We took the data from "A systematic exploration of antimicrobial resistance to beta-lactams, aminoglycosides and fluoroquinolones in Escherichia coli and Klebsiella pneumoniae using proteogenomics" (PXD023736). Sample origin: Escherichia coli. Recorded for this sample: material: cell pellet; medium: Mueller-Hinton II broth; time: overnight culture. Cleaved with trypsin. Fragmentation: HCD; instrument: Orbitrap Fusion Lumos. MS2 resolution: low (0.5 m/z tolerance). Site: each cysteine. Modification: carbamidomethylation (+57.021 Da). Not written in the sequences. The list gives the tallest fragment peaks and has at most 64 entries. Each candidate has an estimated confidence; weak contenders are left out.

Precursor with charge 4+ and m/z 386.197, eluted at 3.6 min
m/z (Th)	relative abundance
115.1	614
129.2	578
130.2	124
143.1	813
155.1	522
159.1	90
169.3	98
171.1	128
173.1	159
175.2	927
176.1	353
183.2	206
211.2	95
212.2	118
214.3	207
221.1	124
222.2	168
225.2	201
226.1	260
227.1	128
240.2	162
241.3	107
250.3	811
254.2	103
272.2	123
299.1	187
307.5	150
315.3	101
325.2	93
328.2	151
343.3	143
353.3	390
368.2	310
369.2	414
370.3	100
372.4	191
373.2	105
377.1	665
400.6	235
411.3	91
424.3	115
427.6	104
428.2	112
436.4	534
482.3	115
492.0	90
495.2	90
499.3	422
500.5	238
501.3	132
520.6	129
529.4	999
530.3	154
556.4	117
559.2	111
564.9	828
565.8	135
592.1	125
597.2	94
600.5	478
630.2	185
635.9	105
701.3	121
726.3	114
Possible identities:
1. EAAAAAGEKEDAPRR (99%)
Mods: none
Elemental formula: C62H104N22O24
Calculated monoisotopic mass: 1540.7594 Da
Protein's organism: Escherichia coli
Residues whose order the peaks leave open: E1-A3, G7-E8, K9-D11, P13-R14
Explained peaks: 175.2 = y1, 428.2 = y3, 499.3 = y4, 250.3 = y4^2+, 436.4 = y7^2+, 529.4 = y9^2+, 353.3 = y9^3+, 564.9 = y10^2+, 377.1 = y10^3+, 600.5 = y11^2+, 635.9 = y12^2+, 272.2 = b3, 343.3 = b4, 411.3 = y3-NH3, 254.2 = b3-H2O, 325.2 = b4-H2O, 173.1 = a2